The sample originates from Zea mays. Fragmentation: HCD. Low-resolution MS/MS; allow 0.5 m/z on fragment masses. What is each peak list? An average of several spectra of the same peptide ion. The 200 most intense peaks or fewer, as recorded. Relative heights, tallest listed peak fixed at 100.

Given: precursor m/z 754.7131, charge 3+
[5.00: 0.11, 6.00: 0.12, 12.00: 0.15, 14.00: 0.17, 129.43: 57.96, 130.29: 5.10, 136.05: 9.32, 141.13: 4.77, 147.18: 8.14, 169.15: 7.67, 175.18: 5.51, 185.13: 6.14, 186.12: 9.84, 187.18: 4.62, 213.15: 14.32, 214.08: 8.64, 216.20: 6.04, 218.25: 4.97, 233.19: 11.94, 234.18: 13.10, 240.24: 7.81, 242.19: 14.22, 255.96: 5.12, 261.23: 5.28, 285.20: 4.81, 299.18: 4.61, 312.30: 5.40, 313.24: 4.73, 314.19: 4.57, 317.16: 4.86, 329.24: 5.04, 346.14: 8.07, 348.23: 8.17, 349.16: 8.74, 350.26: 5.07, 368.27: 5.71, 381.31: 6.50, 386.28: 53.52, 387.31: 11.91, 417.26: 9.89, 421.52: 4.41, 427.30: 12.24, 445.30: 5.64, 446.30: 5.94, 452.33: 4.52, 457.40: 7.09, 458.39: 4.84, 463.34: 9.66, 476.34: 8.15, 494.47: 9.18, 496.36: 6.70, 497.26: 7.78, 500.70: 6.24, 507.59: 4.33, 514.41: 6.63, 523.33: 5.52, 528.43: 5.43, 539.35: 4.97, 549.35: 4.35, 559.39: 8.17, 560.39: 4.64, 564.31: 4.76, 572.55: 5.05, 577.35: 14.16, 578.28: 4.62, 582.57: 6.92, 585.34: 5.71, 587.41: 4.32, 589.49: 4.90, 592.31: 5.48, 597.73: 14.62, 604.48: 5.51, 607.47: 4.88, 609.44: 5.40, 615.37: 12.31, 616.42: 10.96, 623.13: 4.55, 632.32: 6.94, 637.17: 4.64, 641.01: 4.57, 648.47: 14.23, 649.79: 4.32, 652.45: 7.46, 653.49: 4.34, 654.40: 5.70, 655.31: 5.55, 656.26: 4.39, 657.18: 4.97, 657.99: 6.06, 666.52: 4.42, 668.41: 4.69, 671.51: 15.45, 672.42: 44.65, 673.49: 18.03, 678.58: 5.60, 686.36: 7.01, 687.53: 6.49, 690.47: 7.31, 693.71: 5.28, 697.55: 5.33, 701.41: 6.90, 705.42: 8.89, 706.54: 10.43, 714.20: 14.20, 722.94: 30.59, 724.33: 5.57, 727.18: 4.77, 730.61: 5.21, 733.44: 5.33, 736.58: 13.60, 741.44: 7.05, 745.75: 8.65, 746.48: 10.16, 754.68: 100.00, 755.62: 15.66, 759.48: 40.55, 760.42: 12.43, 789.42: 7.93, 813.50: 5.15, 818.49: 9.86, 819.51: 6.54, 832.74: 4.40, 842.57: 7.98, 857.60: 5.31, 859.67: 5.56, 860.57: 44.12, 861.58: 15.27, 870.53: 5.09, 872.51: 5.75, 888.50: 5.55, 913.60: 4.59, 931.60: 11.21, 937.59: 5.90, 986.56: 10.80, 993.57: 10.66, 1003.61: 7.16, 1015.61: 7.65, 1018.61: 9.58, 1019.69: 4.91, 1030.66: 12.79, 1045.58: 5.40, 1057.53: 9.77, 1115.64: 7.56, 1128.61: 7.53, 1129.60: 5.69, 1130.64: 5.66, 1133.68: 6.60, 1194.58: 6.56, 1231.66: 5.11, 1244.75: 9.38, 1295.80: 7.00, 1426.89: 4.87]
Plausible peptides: {"IKPYSQTPDVDSATSGTQPAAK": "99%"}
Modifications: none | Chemical formula: C97H156N26O36 | Monoisotopic mass: 2261.1176 Da | Matched intensity: 31% | Residues whose order the peaks leave open: I1-K2, P3-T7, P8-D9, P19-A20
Peaks accounted for:
136.05 imm. Y
147.18 y1
218.25 y2
242.19 b2
368.27 y4-H2O
386.28 y4
387.31 y4 iso1
496.36 y5-H2O
514.41 y5
615.37 y6
623.13 b11^2
654.40 y7-H2O
666.52 b12^2
672.42 y7
673.49 y7 iso1
722.94 y15^2
741.44 y8-H2O
759.48 y8
760.42 y8 iso1
818.49 b7
819.51 b7 iso1
860.57 y9
861.58 y9 iso1
913.60 y10-H2O
931.60 y10
1018.61 y11
1019.69 y11 iso1
1030.66 b9
1133.68 y12
1244.75 b11